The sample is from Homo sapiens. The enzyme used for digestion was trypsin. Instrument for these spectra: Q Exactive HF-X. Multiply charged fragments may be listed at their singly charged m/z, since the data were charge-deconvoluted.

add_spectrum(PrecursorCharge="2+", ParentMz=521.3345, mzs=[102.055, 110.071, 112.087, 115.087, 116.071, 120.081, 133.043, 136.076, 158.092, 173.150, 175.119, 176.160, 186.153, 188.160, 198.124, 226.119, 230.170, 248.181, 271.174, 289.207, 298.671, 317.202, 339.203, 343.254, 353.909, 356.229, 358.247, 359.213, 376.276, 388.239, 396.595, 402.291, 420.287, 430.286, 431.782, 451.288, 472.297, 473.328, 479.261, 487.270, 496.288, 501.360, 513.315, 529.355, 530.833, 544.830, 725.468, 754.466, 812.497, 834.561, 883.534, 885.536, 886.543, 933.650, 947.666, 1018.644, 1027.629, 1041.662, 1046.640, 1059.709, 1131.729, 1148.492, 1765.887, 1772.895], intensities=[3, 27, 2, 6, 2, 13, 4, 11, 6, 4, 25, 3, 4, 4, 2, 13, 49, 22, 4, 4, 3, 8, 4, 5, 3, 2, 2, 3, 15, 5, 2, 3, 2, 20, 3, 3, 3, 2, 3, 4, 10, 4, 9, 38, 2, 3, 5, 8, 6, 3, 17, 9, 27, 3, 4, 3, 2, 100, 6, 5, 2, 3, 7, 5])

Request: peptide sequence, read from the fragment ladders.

The neutral mass of the precursor (m/z 521.3345, 2+) is 1040.654 Da.

Reading from the C-terminal end, the y series starts at water plus a proton (19.018):
y1 175.119: +156.101 = R
y(n) 513.315: +338.196 = a stretch of undetermined residues
y(n) 725.468: +212.153 = maybe L/I + V; order not shown
Difference between MH+ and the last y ion: 316.19 = S with the terminal +229.16

Reading the b ions from the N-terminus, with a proton (1.007) as the start:
b1 317.202: +316.195 = S with the terminal +229.16
b2 430.286: +113.084 = L/I
b3 529.355: +99.069 = V
b5 754.466: +225.111 = maybe P + Q; order not shown
Beyond the last b ion, up to the whole peptide (MH+, less water): 269.19 = maybe L/I + R; order not shown

Across the two ladders, b 754.466 to the complement of y 175.119: 113.08 = L/I

Putting the steps together: [+229.1629]-SLV{225.111}LR. This is not a full sequence. L is written for L/I.

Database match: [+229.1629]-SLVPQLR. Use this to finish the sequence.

Gap 225.111 -> PQ (225.111)
Peptide mass: 1040.655 Da (calculated).

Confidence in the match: 90%
Ions assigned: 175.119 y1, 513.315 y4, 725.468 y6, 317.202 b1, 430.286 b2, 529.355 b3, 754.466 b5, 158.092 y1-NH3, 271.174 y2-NH3, 496.288 y4-NH3, 289.207 a1, 402.291 a2, 501.360 a3, 1041.662 precursor, 339.203 internal-PQL, 112.087 imm(R-NH3), 230.170 tag ion